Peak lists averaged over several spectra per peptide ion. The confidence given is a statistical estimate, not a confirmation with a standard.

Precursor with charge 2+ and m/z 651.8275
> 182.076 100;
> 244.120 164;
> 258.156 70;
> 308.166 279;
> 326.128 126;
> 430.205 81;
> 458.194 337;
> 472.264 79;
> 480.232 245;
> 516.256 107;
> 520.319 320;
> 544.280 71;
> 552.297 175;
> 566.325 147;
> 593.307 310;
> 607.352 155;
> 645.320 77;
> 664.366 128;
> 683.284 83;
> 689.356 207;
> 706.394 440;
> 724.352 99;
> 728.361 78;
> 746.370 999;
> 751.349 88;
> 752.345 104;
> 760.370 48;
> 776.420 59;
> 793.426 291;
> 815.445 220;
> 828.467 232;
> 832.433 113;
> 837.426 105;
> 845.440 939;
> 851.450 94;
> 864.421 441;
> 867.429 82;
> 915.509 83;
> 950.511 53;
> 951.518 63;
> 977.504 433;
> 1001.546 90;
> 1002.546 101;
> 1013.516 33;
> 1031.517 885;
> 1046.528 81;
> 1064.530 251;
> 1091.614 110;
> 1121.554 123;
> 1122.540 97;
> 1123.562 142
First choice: DGVWVGHLLSGY (prob. 99%)
Intensity explained: 61%
Backbone bonds with an ion: 9 of 11
Residues the ladder does not order: D1-V3
Peak assignments: 182.076 y1, 326.128 y3, 552.297 y5, 689.356 y6, 746.370 y7, 845.440 y8, 1031.517 y9, 516.256 y9²⁺, 458.194 b4, 751.349 b7, 864.421 b8, 977.504 b9, 1064.530 b10, 1121.554 b11, 728.361 y7-H2O, 1013.516 y9-H2O, 1046.528 b10-H2O, 244.120 a3, 430.205 a4, 308.166 internal GHL, 480.232 internal WVGH, 1122.540 b11 iso1

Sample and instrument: Sample: Zea mays. Fragmented by CID.